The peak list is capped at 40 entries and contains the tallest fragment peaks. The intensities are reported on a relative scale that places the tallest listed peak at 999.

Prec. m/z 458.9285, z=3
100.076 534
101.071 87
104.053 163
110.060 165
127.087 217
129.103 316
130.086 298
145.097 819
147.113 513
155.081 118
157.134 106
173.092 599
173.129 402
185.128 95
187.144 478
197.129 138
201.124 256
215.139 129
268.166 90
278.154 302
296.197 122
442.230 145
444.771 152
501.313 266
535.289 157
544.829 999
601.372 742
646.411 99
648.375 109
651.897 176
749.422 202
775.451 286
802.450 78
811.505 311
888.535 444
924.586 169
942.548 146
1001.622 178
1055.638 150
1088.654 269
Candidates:
#1 LAEQIATLCATLK - 99%
PTMs: none; Formula: C60H107N15O19S; Calculated mass: 1373.7588 Da; Error: +3.5 ppm; Bonds covered: 6 of 12; Source protein: Syntaxin-binding protein 1 (Stxbp1, O08599); Organism: Mus musculus; Precursor neutral mass: 1373.764 Da
Marked peaks: 101.071 immonium Q | 129.103 y1-H2O+ | 130.086 y1-NH3+ | 147.113 y1+ | 157.134 a2+ | 185.128 b2+ | 442.230 b4+ | 535.289 y5+ | 648.375 y6+ | 749.422 y7+ | 802.450 y8-H2O+
Likely also present: ATLSLLERVLMK, 3+, precursor 458.61. Ions: 173.092 b2+ | 278.154 y2+ | 646.411 y5+ | 775.451 y6+ | 888.535 y7+ | 1001.622 y8+ | 1088.654 y9+

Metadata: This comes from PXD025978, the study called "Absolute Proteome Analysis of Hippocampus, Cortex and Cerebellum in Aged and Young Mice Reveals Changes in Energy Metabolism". The sample under study is from Mus musculus. Sample details: strain: C57BL/10J; extract: SDS lysate, MED FASP LysC and trypsin digest. The protein sample was treated with trypsin for digestion. Setup: Q Exactive HF, HCD.